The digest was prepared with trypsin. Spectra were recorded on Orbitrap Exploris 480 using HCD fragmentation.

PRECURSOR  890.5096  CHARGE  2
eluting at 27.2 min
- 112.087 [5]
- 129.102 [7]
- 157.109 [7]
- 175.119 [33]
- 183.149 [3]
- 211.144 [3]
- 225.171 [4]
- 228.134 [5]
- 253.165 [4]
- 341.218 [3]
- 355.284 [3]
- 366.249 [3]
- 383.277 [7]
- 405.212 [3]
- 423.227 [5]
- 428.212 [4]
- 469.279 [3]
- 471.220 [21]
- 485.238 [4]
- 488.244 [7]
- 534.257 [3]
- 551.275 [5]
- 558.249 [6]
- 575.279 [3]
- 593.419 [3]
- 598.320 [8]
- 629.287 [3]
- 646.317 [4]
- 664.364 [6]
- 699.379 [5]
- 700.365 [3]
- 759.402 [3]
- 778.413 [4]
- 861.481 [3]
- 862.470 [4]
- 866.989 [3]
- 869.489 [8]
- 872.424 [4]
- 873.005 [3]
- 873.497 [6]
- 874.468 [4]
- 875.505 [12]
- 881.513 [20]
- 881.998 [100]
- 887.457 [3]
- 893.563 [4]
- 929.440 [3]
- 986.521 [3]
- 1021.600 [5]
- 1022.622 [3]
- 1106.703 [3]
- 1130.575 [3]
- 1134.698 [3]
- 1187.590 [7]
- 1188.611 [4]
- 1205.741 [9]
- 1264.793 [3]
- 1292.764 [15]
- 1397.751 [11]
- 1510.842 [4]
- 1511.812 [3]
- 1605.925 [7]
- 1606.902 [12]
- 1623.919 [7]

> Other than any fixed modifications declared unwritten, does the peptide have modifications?
Negative.

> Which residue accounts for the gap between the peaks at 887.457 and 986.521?
gap=99.064; residue=valine (V); residue mass=99.068

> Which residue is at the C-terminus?
Arginine, symbol R.

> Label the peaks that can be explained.
112.087 -> R-NH3 immonium; 157.109 -> y1-H2O; 175.119 -> y1; 183.149 -> internal LP-CO; 211.144 -> internal LP; 228.134 -> internal VQ; 253.165 -> b2-NH3; 341.218 -> internal VQI; 355.284 -> a3; 366.249 -> b3-NH3; 383.277 -> b3; 471.220 -> y4-NH3; 488.244 -> y4; 558.249 -> y5-NH3; 575.279 -> y5; 593.419 -> b5; 629.287 -> y6-NH3; 646.317 -> y6; 699.379 -> y14 2+; 759.402 -> y7; 881.513 -> prec-H2O 2+; 881.998 -> prec-NH3 2+; 887.457 -> y8; 893.563 -> b9; 986.521 -> y9; 1021.600 -> b10; 1106.703 -> a11; 1130.575 -> y11; 1134.698 -> b11; 1187.590 -> y12; 1205.741 -> b12; 1292.764 -> b13; 1397.751 -> y14; 1510.842 -> y15; 1605.925 -> b16; 1606.902 -> y16-NH3; 1623.919 -> y16

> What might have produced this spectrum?
RLLPIGGSVQIASPSER
Confidence in the match: 99%
Other candidates: none